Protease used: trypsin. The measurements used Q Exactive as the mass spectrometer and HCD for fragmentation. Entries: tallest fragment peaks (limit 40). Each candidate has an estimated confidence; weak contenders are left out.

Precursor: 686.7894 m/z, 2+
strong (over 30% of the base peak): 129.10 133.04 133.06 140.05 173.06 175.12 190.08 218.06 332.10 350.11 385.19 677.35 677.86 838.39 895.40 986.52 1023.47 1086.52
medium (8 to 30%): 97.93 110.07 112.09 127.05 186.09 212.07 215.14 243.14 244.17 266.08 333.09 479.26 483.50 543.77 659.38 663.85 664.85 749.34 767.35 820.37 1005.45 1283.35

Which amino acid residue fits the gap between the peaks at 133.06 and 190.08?
The distance between the peaks is 57.02, which fits the residue mass of glycine (G), 57.02.

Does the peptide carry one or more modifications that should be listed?
Yes. What should be reported: carbamidomethylation on C5 and carbamidomethylation on C10.

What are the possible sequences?
EIVHC(+57.02)QAGQC(+57.02)GN
Match probability: 0.99
Close rivals: n/a

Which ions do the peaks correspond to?
133.06: y1 +N
190.08: y2 +G
350.11: y3 +C(+57.02)
243.14: b2 +EI
479.26: b4 +VH
767.35: b6 +C(+57.02)Q
838.39: b7 +A
895.40: b8 +G
1023.47: b9 +Q
173.06: y2-NH3
332.10: y3-H2O
333.09: y3-NH3
749.34: b6-H2O
820.37: b7-H2O
1005.45: b9-H2O
215.14: a2
110.07: H immonium
133.04: C(cam) immonium

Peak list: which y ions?
y1, y2 and y3.